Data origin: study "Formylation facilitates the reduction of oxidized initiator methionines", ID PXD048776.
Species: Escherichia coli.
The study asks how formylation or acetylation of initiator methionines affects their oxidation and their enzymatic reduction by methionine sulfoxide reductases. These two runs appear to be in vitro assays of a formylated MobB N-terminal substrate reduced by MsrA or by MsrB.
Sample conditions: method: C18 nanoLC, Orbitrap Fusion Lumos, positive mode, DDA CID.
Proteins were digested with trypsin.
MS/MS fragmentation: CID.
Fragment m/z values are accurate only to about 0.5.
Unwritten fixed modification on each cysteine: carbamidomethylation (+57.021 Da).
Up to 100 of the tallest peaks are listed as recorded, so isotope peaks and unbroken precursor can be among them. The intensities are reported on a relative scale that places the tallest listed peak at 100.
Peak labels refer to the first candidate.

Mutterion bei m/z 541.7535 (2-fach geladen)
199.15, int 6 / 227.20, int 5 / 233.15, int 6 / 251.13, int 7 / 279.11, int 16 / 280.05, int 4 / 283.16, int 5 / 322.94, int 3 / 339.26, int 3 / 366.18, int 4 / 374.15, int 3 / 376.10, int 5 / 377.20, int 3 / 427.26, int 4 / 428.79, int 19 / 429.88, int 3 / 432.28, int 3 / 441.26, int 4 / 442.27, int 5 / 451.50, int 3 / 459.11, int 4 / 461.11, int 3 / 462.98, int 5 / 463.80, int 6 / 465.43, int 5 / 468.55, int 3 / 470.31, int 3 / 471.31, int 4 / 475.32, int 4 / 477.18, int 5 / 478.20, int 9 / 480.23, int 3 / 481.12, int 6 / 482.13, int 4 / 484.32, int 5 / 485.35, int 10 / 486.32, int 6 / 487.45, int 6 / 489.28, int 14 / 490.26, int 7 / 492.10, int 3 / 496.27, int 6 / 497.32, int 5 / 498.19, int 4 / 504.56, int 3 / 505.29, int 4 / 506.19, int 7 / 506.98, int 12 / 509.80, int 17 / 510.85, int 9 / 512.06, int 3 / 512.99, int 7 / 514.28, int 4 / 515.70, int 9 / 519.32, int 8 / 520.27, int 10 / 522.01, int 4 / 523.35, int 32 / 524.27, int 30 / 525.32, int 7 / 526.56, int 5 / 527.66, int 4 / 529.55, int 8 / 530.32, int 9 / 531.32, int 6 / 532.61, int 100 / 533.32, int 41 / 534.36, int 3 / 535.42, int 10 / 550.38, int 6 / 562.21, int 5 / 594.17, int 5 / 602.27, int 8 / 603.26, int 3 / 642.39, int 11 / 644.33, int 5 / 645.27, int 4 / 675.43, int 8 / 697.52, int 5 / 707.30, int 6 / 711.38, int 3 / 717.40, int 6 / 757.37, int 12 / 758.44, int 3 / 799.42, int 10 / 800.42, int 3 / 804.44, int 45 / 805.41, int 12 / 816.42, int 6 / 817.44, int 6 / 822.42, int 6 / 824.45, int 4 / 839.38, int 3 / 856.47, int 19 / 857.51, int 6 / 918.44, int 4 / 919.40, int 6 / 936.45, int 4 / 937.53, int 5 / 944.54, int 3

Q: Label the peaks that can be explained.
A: 374.15 [y3 +QVK], 489.28 [y4 +D], 602.27 [y5 +I], 717.40 [y6 +D], 804.44 [y7 +S], 279.11 [b2 +YD], 366.18 [b3 +S], 481.12 [b4 +D], 594.17 [b5 +I], 936.45 [b8 +DQV], 918.44 [b8-H2O], 251.13 [a2], 532.61 [p-H2O++], 603.26 [y5 13C], 805.41 [y7 13C]

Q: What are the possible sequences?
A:
1. YDSDIDQVK (prob. 0.99)